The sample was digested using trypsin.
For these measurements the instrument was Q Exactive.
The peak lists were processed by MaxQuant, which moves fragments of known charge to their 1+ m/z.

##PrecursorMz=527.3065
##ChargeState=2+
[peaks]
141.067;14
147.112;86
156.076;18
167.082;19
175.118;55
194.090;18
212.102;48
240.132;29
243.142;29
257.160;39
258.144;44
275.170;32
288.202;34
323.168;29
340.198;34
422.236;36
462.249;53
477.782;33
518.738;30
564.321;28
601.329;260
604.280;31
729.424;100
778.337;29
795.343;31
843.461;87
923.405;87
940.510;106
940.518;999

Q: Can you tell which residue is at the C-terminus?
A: Lysine, symbol K.

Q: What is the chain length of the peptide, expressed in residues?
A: 9 residues in total.

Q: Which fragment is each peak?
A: y1 +K at 147.112 | y2 +Q at 275.170 | y5 +PTQ at 601.329 | y6 +K at 729.424 | y7 +N at 843.461 | y7^2+ at 422.236 | y8 +P at 940.518 | y2-18 at 257.160 | y2-17 at 258.144 | y8-17^2+ at 462.249 | int(PN) at 212.102 | int(NK) at 243.142 | int(PNK) at 340.198

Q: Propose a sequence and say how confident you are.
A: IPNKPTQQK [0.99]

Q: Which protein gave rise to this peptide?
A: Transcription initiation factor TFIID subunit 1-like (TAF1L, Q8IZX4), residues 987 to 995; it is shared, with other genes numbering 1.